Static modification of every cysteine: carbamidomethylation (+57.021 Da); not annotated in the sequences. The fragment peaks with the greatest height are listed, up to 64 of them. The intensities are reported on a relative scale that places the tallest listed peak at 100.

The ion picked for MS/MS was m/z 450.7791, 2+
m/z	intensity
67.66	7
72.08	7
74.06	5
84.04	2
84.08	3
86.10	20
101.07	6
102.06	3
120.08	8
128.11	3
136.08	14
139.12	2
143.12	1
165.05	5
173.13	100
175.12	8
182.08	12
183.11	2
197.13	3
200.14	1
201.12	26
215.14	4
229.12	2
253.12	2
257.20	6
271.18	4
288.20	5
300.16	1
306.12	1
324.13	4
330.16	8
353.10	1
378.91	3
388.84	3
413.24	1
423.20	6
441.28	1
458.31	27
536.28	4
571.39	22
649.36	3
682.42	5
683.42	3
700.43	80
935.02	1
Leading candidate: TVEIGIIR 99%
Mods: none
Molecular formula: C40H73N11O12
Monoisotopic mass: 899.5440 Da
Mass error: -0.4 ppm
Explained intensity: 75%
Neutral mass: 899.544 Da
Peaks accounted for:
- 175.12: y1
- 288.20: y2
- 458.31: y4
- 571.39: y5
- 700.43: y6
- 201.12: b2
- 330.16: b3
- 271.18: y2-17
- 441.28: y4-17
- 682.42: y6-18
- 183.11: b2-18
- 74.06: a1
- 173.13: a2
- 229.12: VE internal
- 300.16: EIG internal
- 413.24: EIGI internal
- 72.08: immonium V
- 84.04: immonium E-18
- 86.10: immonium L/I
- 102.06: immonium E

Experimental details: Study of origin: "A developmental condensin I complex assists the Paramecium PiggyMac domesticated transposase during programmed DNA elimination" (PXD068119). Origin (species): Paramecium tetraurelia. The study asks how the Paramecium PiggyMac (Pgm) domesticated transposase and its PgmL partners are targeted during programmed DNA elimination. Proximity labelling proteomes of Pgm and PgmL4a revealed condensin I subunits, and immunoprecipitations of a developmental condensin tested its physical links to the cleavage machinery. Enzymatic digestion was performed using trypsin. The mass spectrometer was timsTOF Pro 2.